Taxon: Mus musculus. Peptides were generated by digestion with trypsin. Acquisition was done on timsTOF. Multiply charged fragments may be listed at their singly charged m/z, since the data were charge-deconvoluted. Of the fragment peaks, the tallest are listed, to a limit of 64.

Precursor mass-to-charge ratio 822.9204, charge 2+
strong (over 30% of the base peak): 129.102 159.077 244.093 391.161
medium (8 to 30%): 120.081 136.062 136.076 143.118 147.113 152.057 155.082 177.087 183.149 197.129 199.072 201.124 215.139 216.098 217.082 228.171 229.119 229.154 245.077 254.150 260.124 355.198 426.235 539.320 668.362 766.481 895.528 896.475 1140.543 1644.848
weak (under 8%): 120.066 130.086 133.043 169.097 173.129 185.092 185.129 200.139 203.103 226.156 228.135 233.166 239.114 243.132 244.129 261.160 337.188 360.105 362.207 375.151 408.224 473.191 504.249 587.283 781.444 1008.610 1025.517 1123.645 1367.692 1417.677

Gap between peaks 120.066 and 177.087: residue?
The gap amounts to 57.021; the matching residue is glycine (G) at residue mass 57.021.

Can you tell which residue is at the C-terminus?
It is threonine (T).

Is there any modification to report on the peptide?
No reportable modification.

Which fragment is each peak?
y1 at 120.066; y2 at 177.087; y14 at 1417.677; b2 at 228.171; b8 at 766.481; b9 at 895.528; b10 at 1008.610; b11 at 1123.645; b13 at 1367.692; y2-H2O at 159.077; y3-H2O at 260.124; y4-H2O at 375.151

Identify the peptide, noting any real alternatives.
KVPGVTAIELDEDTGT (high)

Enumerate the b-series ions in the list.
b2, b8, b9, b10, b11 and b13.